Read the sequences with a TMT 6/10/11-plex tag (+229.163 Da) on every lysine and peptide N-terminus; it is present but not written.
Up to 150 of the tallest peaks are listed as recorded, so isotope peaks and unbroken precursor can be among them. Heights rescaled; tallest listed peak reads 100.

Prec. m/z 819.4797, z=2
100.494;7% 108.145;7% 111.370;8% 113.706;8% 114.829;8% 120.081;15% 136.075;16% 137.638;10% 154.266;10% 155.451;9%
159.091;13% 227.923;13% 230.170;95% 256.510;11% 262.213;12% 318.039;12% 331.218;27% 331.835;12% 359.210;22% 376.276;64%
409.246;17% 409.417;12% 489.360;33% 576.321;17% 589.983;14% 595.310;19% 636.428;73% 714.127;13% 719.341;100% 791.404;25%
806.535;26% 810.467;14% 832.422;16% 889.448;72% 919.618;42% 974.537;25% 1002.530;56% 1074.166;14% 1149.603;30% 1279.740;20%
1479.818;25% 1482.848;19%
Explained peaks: {"376.28": "y1", "489.36": "y2", "636.43": "y3", "806.54": "y5", "919.62": "y6", "1279.74": "y10", "359.21": "b1", "719.34": "b5", "832.42": "b6", "889.45": "b7", "1002.53": "b8", "1149.60": "b9", "331.22": "a1", "974.54": "a8", "810.47": "p-H2O++", "120.08": "immonium F", "230.17": "cleaved tag"}
Proposed peptides: {"ESGTDLGIFIK": 0.99}
Elemental formula: C69[13C]8H126N14[15N]2O22
Cleavages seen: 7 of 10
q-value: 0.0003
Neutral mass: 1636.945 Da

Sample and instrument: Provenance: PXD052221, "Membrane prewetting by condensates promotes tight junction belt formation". The origin of the sample is Canis lupus familiaris. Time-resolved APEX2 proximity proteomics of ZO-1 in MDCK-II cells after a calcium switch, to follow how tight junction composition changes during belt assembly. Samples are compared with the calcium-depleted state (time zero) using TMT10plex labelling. Recorded for this sample: strain: MDCK-II. The peptides result from digestion with trypsin. Mass spectrometer used: Orbitrap Fusion Lumos.